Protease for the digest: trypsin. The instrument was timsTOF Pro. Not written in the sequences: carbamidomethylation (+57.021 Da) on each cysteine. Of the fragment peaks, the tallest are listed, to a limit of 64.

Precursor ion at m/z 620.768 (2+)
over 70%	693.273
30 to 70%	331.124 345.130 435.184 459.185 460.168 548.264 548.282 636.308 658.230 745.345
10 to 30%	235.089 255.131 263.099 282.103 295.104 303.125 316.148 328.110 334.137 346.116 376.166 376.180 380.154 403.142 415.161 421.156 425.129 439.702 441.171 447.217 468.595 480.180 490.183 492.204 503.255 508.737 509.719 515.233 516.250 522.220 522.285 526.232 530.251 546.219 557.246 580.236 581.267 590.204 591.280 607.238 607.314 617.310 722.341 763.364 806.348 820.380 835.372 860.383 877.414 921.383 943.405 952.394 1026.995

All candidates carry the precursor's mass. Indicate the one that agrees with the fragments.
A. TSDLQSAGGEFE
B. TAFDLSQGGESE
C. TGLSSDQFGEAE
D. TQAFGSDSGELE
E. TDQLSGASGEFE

B fits best.

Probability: 0.99
Annotation:
- 235.089: y2 +SE
- 421.156: y4 +GE
- 693.273: y7 +SQG
- 806.348: y8 +L
- 921.383: y9 +D
- 435.184: b4
- 548.264: b5 +L
- 763.364: b7 +SQ
- 820.380: b8 +G
- 877.414: b9 +G
- 403.142: y4-H2O
- 460.168: y5-H2O
- 530.251: b5-H2O
- 745.345: b7-H2O
- 860.383: b9-NH3
- 316.148: DLS internal
- 331.124: GGES internal
- 334.137: AFD internal